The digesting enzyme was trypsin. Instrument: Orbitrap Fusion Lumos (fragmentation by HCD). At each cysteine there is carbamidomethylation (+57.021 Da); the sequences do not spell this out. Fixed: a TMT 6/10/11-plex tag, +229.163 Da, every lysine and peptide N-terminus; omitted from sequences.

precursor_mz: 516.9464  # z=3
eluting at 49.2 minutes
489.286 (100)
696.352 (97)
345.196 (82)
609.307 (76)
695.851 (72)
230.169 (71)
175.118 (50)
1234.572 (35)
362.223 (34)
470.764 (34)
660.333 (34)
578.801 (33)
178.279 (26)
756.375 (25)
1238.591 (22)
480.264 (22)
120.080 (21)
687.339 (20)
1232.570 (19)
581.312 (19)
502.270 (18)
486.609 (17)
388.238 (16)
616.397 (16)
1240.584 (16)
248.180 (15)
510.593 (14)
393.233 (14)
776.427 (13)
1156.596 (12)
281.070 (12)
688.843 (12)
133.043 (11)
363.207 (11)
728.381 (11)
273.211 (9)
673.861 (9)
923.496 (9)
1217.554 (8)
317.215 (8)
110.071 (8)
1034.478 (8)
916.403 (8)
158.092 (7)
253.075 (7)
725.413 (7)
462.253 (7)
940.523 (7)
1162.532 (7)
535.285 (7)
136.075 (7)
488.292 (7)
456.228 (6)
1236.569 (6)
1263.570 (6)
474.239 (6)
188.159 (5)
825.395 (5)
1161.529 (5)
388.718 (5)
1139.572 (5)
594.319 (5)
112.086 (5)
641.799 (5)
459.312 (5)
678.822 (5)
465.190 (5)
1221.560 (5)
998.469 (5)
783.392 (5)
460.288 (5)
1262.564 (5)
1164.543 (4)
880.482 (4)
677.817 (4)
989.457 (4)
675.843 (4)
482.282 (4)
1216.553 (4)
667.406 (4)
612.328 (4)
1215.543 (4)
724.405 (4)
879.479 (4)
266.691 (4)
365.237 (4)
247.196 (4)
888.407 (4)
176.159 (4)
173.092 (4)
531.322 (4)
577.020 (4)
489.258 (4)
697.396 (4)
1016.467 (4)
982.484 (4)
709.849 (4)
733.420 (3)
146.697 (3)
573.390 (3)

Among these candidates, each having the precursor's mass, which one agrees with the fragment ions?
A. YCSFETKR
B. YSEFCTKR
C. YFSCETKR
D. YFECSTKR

Final answer: B, YSEFCTKR.

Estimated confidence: 99%
Fragment ions: 175.12 -> y1+; 266.69 -> y2++; 317.22 -> y3++; 940.52 -> y5+; 470.76 -> y5++; 535.29 -> y6++; 1156.60 -> y7+; 578.80 -> y7++; 393.23 -> b1+; 480.26 -> b2+; 609.31 -> b3+; 756.38 -> b4+; 916.40 -> b5+; 158.09 -> y1-NH3+; 616.40 -> y3-NH3+; 776.43 -> y4-NH3+; 388.72 -> y4-NH3++; 923.50 -> y5-NH3+; 1139.57 -> y7-NH3+; 462.25 -> b2-H2O+; 365.24 -> a1+; 581.31 -> a3+; 728.38 -> a4+; 888.41 -> a5+; 112.09 -> imm. R-NH3; 120.08 -> imm. F; 133.04 -> imm. C(cam); 136.08 -> imm. Y; 230.17 -> cleaved tag